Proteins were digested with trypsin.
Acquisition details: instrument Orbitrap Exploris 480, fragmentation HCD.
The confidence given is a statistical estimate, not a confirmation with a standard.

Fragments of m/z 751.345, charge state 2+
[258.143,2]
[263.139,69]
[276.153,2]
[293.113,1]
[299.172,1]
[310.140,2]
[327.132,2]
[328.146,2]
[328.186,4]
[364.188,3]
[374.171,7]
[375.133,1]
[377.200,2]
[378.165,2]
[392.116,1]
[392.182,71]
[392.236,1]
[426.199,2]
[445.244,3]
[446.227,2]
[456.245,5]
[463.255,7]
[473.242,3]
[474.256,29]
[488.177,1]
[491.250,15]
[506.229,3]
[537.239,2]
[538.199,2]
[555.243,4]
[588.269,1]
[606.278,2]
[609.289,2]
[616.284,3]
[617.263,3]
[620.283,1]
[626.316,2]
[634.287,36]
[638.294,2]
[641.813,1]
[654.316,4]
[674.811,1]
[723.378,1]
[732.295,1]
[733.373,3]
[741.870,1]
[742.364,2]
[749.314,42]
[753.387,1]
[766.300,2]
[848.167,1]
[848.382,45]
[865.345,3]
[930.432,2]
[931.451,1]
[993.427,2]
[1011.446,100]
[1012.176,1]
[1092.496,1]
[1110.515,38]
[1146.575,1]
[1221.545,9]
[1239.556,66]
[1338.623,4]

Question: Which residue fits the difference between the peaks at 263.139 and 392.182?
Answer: Spacing 129.043 -> glutamate (E), residue mass 129.043.

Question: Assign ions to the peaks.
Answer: 276.15 is y_2 +EK, 377.20 is y_3 +T, 474.26 is y_4 +P, 634.29 is y_5 +C[+57.0215], 749.31 is y_6 +D, 848.38 is y_7 +V, 1011.45 is y_8 +Y, 506.23 is y_8^2, 1110.52 is y_9 +V, 1239.56 is y_10 +E, 620.28 is y_10^2, 1338.62 is y_11 +V, 263.14 is b_2 +YV, 392.18 is b_3 +E, 491.25 is b_4 +V, 654.32 is b_5 +Y, 753.39 is b_6 +V, 258.14 is y_2-H2O, 456.25 is y_4-H2O, 617.26 is y_5-NH3, 993.43 is y_8-H2O, 1092.50 is y_9-H2O, 1221.55 is y_10-H2O, 374.17 is b_3-H2O, 473.24 is b_4-H2O, 364.19 is a_3, 463.26 is a_4, 626.32 is a_5, 328.19 is int(VEV), 375.13 is int(VDC[+57.0215]), 378.17 is int(YVD), 538.20 is int(YVDC[+57.0215])

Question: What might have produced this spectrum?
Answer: {"YVEVYVDC[+57.0215]PTEK": "near certain"}